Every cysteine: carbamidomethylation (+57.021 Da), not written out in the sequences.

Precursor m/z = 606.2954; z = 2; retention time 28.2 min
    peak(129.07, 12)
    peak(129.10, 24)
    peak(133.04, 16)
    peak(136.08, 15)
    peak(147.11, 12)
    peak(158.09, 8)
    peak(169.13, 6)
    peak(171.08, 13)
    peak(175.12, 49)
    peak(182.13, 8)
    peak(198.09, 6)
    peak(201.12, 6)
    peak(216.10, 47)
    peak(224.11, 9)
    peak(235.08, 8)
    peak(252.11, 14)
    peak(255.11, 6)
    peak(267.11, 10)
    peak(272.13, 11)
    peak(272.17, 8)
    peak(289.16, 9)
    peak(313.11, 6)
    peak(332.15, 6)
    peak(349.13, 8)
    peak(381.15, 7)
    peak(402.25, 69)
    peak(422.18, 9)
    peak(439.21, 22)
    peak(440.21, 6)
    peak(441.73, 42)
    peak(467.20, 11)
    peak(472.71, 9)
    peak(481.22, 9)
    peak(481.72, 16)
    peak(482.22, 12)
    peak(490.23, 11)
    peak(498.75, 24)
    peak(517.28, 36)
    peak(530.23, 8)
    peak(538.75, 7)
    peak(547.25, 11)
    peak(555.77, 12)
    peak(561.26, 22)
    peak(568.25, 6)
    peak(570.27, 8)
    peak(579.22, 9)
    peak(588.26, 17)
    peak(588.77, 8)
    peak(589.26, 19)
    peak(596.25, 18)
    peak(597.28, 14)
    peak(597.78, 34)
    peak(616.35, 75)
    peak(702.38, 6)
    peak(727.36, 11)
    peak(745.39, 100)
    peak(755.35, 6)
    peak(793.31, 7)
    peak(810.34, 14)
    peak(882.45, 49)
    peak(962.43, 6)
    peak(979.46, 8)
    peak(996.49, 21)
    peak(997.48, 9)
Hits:
1) TNNHEVDLNR - 99%
Modifications: none
Calculated monoisotopic mass: 1210.5691 Da
Precursor mass error: +5.9 ppm
Intensity explained: 67%
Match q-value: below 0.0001
Protein match: Peptidase M14 domain-containing protein (101740426, A0A8R2R947)
Location: 149-158
Measured neutral mass: 1210.576 Da
Order not shown by the fragments: none
Ion assignments:
175.12: y1
289.16: y2
402.25: y3
517.28: y4
616.35: y5
745.39: y6
882.45: y7
441.73: y7++
996.49: y8
498.75: y8++
555.77: y9++
216.10: b2
467.20: b4
596.25: b5
810.34: b7
158.09: y1-NH3
272.13: y2-NH3
979.46: y8-NH3
490.23: y8-NH3++
198.09: b2-H2O
313.11: b3-NH3
579.22: b5-NH3
439.21: a4
568.25: a5
597.78: precursor-NH3++
224.11: int NH-CO
252.11: int NH
267.11: int HE
381.15: int NHE

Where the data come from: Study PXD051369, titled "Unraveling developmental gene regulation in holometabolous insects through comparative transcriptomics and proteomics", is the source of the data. Sample: Bombyx mori. Sample conditions: material: whole animal; time: egg, freshly laid (white); stage: egg. Digest: trypsin. Fragment spectra were generated by HCD and measured on Orbitrap Exploris 480.